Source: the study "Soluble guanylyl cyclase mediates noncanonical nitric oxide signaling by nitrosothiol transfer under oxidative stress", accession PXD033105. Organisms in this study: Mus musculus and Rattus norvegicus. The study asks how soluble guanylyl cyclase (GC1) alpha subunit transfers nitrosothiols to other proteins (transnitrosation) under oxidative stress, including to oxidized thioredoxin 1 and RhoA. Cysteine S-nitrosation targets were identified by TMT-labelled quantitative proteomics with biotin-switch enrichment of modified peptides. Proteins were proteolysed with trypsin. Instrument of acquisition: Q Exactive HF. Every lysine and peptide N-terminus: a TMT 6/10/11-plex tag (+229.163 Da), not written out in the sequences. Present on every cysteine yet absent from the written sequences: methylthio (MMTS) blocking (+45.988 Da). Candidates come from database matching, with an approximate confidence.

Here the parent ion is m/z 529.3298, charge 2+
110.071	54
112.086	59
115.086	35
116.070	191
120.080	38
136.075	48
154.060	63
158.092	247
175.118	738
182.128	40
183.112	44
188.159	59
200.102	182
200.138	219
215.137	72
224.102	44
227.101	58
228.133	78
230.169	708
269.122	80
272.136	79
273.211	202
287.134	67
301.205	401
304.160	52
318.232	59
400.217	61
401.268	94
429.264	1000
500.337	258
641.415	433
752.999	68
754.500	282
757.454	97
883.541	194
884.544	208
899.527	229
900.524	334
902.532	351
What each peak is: y1 175.118 | y2 304.160 | y6 757.454 | b1 301.205 | b2 429.264 | b4 641.415 | b5 754.500 | b6 883.541 | y1-NH3 158.092 | y2-NH3 287.134 | y3-NH3 400.217 | a1 273.211 | a2 401.268 | a3 500.337 | internal-QV-CO 200.138 | internal-QV 228.133 | immonium R-NH3 112.086 | whole tag 230.169 | b6+i 884.544
Proposed sequence: AQVLLER 0.90
Calculated mass: 1056.6494 Da | Precursor error: -4.1 ppm | Cleavages seen: 5 of 6